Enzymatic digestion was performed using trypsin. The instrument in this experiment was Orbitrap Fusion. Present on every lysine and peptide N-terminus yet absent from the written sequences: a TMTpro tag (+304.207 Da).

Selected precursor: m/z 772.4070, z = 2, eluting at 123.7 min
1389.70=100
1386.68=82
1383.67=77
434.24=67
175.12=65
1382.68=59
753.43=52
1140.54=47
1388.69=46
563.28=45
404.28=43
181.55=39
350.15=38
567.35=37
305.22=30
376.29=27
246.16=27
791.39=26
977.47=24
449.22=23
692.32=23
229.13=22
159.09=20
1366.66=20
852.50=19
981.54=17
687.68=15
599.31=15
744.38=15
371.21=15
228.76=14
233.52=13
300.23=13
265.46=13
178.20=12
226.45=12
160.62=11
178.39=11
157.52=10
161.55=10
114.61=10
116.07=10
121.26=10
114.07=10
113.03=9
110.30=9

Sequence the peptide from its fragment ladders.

With m/z 772.4070 and charge 2+, the precursor has a neutral mass of 1542.799 Da.

Start at 19.018 (water plus a proton) and follow the y series from the C-terminus:
y1 175.12: +156.10 = R
y2 246.16: +71.04 = A
y4 434.24: +188.08 = a mass that would fit G + M, or S + T
y5 563.28: +129.04 = E
y6 692.32: +129.04 = E
y7 791.39: +99.07 = V
y8 977.47: +186.08 = W
y9 1140.54: +163.07 = Y
Between the last y ion and the whole peptide (MH+): 403.27 = V with the terminal +304.21

We read the b series from the N-terminus, starting from a proton (1.007):
b1 404.28: +403.27 = V with the terminal +304.21
b2 567.35: +163.07 = Y
b3 753.43: +186.08 = W
b4 852.50: +99.07 = V
b5 981.54: +129.04 = E

Putting the steps together: VYWVEE[188.08]AR. This is not a full sequence.

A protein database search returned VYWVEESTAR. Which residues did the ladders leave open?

188.08 Da is ST, whose residues add up to 188.080.
The whole peptide comes to 1542.800 Da, against 1542.799 measured.

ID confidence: 99%
Peak labels:
m/z 159.09: W immonium
m/z 175.12: y1
m/z 229.13: y2-NH3
m/z 246.16: y2
m/z 305.22: cleaved tag
m/z 350.15: int. YW
m/z 376.29: a1
m/z 404.28: b1
m/z 434.24: y4
m/z 449.22: int. YWV
m/z 563.28: y5
m/z 567.35: b2
m/z 692.32: y6
m/z 753.43: b3
m/z 791.39: y7
m/z 852.50: b4
m/z 977.47: y8
m/z 981.54: b5
m/z 1140.54: y9